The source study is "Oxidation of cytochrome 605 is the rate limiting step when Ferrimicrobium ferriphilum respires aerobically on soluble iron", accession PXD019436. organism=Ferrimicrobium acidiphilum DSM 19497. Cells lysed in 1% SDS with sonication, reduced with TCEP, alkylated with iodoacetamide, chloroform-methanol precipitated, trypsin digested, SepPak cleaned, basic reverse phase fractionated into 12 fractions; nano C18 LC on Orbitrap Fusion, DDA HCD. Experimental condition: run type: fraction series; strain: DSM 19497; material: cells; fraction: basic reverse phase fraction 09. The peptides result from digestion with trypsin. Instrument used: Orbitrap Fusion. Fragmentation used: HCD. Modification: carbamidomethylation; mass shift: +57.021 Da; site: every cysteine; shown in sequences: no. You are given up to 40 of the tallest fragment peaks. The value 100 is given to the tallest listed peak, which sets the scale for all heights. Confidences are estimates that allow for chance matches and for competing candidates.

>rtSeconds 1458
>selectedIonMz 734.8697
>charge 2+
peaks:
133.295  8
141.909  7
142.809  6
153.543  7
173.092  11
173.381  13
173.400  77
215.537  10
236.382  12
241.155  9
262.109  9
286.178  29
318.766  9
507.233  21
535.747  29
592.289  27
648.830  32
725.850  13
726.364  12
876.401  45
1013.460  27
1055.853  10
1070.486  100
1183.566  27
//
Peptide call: TALIGHCELQGNR, probability 90%
Mods: only the fixed ones
Monoisotopic mass: 1467.7252 Da
Precursor mass error: -0.3 ppm
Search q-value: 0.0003
Organism: Ferrimicrobium acidiphilum
Cleavage: one end was not made by the enzyme
Order not fixed by the main ion series: T1-A2, C7-R13
Ions assigned: 876.401 (y7), 1013.460 (y8), 507.233 (y8^2), 1070.486 (y9), 535.747 (y9^2), 1183.566 (y10), 592.289 (y10^2), 648.830 (y11^2), 173.092 (b2), 286.178 (b3), 726.364 (p-17^2)